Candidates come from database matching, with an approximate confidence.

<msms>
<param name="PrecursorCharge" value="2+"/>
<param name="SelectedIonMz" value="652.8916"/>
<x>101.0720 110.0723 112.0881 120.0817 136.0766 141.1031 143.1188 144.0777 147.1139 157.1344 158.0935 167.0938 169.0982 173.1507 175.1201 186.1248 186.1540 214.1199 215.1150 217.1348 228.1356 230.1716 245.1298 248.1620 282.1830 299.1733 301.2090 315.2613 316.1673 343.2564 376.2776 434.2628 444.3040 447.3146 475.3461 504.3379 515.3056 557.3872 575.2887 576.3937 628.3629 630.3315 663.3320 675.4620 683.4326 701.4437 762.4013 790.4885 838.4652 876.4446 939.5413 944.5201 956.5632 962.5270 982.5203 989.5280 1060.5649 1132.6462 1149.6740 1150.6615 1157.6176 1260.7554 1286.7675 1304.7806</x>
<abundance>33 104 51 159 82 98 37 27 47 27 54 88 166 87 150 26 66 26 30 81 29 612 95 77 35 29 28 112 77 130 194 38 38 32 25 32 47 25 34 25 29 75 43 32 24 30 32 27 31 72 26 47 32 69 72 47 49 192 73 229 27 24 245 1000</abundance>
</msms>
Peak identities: 230.1716: tag ion, 315.2613: a1, 343.2564: b1, 376.2776: y1, 475.3461: y2, 515.3056: b3, 576.3937: y3, 630.3315: b4, 675.4620: y4, 790.4885: y5, 944.5201: y7-18, 1304.7806: prec
Interpretation: [TMT6plex]-LGDDVTVK[TMT6plex]
How sure: fairly high, 90%
Modified residues: a TMT 6/10/11-plex tag on the N-terminus and a TMT 6/10/11-plex tag on K8
Formula: C52[13C]8H103N11[15N]2O18
Monoisotopic mass: 1303.7753 Da
Error: -5.1 ppm
Intensity explained: 41%
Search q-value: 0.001
Protein match: LexA repressor (lexA, Q0K9E3)
Position in protein: 166-173
Organism: Cupriavidus necator
Precursor neutral mass: 1303.769 Da
Order not shown by the fragments: G2-D3

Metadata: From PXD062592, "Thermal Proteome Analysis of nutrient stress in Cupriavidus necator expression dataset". Sample origin: Cupriavidus necator H16. Experimental condition: strain: H16; material: cells. Digestion protease: trypsin. Data acquired on Q Exactive. Fragment m/z values are singly charged equivalents where a charge could be assigned, and as recorded otherwise.